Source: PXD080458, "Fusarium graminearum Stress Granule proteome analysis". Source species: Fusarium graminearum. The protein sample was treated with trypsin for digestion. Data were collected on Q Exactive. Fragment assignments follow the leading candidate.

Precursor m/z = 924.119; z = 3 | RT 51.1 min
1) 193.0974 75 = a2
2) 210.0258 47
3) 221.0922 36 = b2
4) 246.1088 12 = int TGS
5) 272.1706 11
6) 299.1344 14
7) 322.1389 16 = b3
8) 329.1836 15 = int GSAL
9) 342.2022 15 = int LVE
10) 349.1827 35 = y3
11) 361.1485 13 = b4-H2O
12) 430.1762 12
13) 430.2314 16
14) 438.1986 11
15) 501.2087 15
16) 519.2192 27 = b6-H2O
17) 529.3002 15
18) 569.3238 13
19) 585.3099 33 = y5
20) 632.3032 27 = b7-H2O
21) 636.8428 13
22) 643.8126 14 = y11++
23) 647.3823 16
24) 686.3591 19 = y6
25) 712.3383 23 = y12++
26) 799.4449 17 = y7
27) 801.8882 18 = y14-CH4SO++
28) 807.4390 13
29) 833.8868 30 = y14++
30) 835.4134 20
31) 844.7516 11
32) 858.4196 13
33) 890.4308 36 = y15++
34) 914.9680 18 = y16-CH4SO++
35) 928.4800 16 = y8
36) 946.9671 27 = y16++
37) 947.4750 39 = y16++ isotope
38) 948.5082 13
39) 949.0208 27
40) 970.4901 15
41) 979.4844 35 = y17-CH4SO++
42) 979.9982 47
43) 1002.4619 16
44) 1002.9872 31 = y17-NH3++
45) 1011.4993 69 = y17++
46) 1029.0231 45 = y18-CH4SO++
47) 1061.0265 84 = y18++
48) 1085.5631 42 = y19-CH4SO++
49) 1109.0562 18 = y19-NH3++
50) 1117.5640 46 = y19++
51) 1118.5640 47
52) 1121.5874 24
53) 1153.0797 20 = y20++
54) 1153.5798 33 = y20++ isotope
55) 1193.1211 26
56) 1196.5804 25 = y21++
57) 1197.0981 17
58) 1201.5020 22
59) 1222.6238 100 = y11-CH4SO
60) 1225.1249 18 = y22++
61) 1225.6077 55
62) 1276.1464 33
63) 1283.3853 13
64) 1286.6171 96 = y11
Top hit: GYTGSALVELLNEHPNM[Oxidation]ELTHVSSR
Reliability: confident
Theoretical neutral mass: 2769.3392 Da | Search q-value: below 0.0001 | From protein: Semialdehyde dehydrogenase NAD-binding domain-containing protein (FUG_LOCUS89257, A0A2H3H9Z3) | Protein positions: 86-110 | Neutral mass: 2769.335 Da | Residues whose order the peaks leave open: G1-Y2, N12-E13, P15-M17, H21-V22, S23-R25